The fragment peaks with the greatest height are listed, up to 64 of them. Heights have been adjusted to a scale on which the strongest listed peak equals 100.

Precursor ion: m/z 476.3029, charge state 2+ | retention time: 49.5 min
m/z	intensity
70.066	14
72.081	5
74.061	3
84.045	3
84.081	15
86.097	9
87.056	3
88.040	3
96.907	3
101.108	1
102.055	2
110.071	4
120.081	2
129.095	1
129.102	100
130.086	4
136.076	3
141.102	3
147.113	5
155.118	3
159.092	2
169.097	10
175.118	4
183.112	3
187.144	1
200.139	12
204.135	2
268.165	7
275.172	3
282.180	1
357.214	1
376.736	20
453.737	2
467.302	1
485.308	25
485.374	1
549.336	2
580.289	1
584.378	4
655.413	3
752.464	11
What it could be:
- AKPAVPLAGK	99%
Modified residues: none; Formula: C44H78N12O11; Precursor mass error: -0.1 ppm; Explained intensity: 81%; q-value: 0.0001; Order not shown by the fragments: A1-K2, P6-L7
Interpreted peaks: imm. P at 70.066 | imm. V at 72.081 | imm. K-NH3 at 84.081 | imm. L/I at 86.097 | imm. K at 101.108 | y(1)-H2O at 129.102 | y(1)-NH3 at 130.086 | y(1) at 147.113 | b(2)-NH3 at 183.112 | b(2) at 200.139 | y(2) at 204.135 | int. PAV at 268.165 | y(3) at 275.172 | int. PLA at 282.180 | y(8)(2+) at 376.736 | b(5) at 467.302 | y(5) at 485.308 | int. PAVPLA at 549.336 | y(6) at 584.378 | y(7) at 655.413 | y(8) at 752.464

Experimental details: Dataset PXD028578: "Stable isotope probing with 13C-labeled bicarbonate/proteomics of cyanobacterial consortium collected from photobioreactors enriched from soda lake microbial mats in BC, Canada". Conditions of this sample: organism: cyanobacterial consortium (Candidatus Phormidium alkaliphilum with heterotrophic bacteria); material: cell pellet; treatment: 13C-bicarbonate (2% 13C); setting: stirred photobioreactor, 16:8 h light:dark. Digest: trypsin. Note that the data were acquired on Q Exactive with HCD fragmentation.